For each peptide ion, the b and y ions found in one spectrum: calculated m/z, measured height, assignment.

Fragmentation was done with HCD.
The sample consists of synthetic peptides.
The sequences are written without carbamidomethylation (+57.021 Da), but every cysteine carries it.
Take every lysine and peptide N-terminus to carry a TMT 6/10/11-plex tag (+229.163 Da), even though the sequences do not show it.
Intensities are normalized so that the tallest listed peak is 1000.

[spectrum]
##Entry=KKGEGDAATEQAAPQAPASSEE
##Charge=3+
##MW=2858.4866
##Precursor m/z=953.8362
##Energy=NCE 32
m/z,интенсивность,отнесение
148.060,10,y1
277.103,30,y2
364.135,30,y3
451.167,50,y4
522.204,10,y5
565.879,30,b4++
587.428,20,b1
619.257,620,y6
651.903,200,b6++
687.421,30,b7++
690.294,150,y7
722.940,50,b8++
773.464,40,b9++
837.985,130,b10++
902.014,270,b11++
915.405,210,y9
937.533,540,b12++
973.052,1000,b13++
986.443,20,y10
1021.578,20,b14++
1085.607,190,b15++
1121.126,170,b16++
1302.798,20,b6

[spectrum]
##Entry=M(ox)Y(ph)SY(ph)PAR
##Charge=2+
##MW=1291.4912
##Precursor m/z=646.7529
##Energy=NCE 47
m/z,интенсивность,отнесение
175.119,1000,y1
246.156,70,y2
343.209,450,y3
377.206,30,b1
586.238,120,y4
620.235,30,b2
673.271,110,y5
707.267,50,b3
916.300,50,y6

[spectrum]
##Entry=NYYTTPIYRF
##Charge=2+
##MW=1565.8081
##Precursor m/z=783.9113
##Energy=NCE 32
m/z,интенсивность,отнесение
166.086,111,y1
322.187,111,y2
344.213,667,b1
485.251,111,y3
507.276,556,b2
670.340,407,b3
695.388,407,y5
771.387,556,b4
796.435,222,y6
872.435,1000,b5
897.483,444,y7
1060.546,481,y8
1082.572,556,b7
1223.609,407,y9
1245.635,185,b8

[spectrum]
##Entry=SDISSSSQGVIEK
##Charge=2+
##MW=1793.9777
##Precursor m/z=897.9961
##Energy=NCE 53
m/z,интенсивность,отнесение
317.202,180,b1
376.276,120,y1
432.229,1000,b2
505.318,70,y2
545.313,130,b3
618.402,20,y3
632.345,100,b4
719.377,50,b5
806.409,30,b6
893.441,20,b7
1021.500,20,b8
1078.521,10,b9

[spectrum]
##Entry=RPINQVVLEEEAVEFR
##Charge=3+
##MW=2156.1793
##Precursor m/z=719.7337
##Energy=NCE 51
m/z,интенсивность,отнесение
175.119,876,y1
193.639,72,b1++
242.166,31,b2++
298.708,52,b3++
311.171,10,y5++
322.187,876,y2
355.729,485,b4++
386.271,423,b1
419.758,1000,b5++
451.230,103,y3
469.293,454,b6++
483.324,113,b2
518.827,299,b7++
550.298,93,y4
575.369,93,b8++
596.408,103,b3
621.336,217,y5
639.890,82,b9++
704.411,21,b10++
710.451,526,b4
750.378,113,y6
804.451,31,b12++
838.510,340,b5
879.421,82,y7
937.578,103,b6
1008.463,41,y8
1036.646,62,b7
1149.731,10,b8
1220.616,21,y10
1278.773,21,b9

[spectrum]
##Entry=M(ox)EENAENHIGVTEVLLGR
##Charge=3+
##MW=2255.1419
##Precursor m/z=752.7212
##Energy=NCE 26
m/z,интенсивность,отнесение
597.354,154,y11++
600.761,1000,b8++
654.375,154,y12++
657.303,692,b9++
685.814,154,b10++
735.348,154,b11++
787.467,154,y7
943.557,846,y9
949.413,77,b6
1056.641,154,y10
1063.456,154,b7

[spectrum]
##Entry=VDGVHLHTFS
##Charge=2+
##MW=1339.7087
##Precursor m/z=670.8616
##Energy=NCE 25
m/z,интенсивность,отнесение
329.239,50,b1
354.166,30,y3
369.211,120,b5++
425.753,100,b6++
444.266,180,b2
491.225,390,y4
494.282,1000,b7++
501.287,20,b3
544.806,820,b8++
600.355,170,b4
618.340,570,b9++
737.414,310,b5
741.368,70,y6
850.498,470,b6
897.458,60,y8
987.557,40,b7
1012.485,20,y9

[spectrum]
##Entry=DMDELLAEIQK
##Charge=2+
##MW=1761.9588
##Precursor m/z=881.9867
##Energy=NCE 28
m/z,интенсивность,отнесение
345.197,380,b1
376.276,590,y1
476.238,180,b2
504.334,550,y2
591.265,1000,b3
617.418,490,y3
720.307,330,b4
746.461,290,y4
817.498,430,y5
833.391,340,b5
930.582,220,y6
946.475,300,b6
1017.512,170,b7
1043.666,110,y7
1146.555,180,b8
1172.709,230,y8
1259.639,70,b9
1287.736,30,y9
1418.776,30,y10

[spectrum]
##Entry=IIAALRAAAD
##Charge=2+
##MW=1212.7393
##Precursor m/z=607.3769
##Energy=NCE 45
m/z,интенсивность,отнесение
134.045,90,y1
205.082,210,y2
276.119,20,y3
343.254,710,b1
347.156,20,y4
434.303,250,b6++
456.338,410,b2
469.821,60,b7++
503.257,90,y5
505.340,70,b8++
527.375,740,b3
540.858,30,b9++
598.413,1000,b4
616.341,50,y6
687.378,60,y7
711.497,220,b5
758.416,150,y8
871.500,240,y9

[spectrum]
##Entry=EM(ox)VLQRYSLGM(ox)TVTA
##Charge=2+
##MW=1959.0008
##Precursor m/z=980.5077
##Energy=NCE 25
m/z,интенсивность,отнесение
191.103,80,y2
359.213,180,b1
391.219,30,y4
506.248,70,b2
583.315,20,b7++
595.276,40,y6
605.317,70,b3
626.831,30,b8++
683.374,80,b9++
708.360,10,y7
711.884,60,b10++
718.401,80,b4
785.402,160,b11++
835.926,330,b12++
846.459,80,b5
885.460,1000,b13++
935.984,630,b14++
1002.560,40,b6
1114.556,40,y10
1165.624,30,b7
1242.615,40,y11
1252.656,30,b8
1355.699,40,y12
1365.740,60,b9
1422.761,20,b10
1454.767,20,y13
1601.803,20,y14

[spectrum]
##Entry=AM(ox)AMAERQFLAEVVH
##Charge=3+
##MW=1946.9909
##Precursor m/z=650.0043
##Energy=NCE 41
m/z,интенсивность,отнесение
156.077,1000,y1
255.145,100,y2
301.207,70,b1
448.243,10,b2
471.756,30,y8++
503.754,10,b7++
519.280,20,b3
567.784,20,b8++
641.318,50,b9++
650.320,50,b4
697.860,40,b10++
721.357,20,b5
733.378,60,b11++
797.900,110,b12++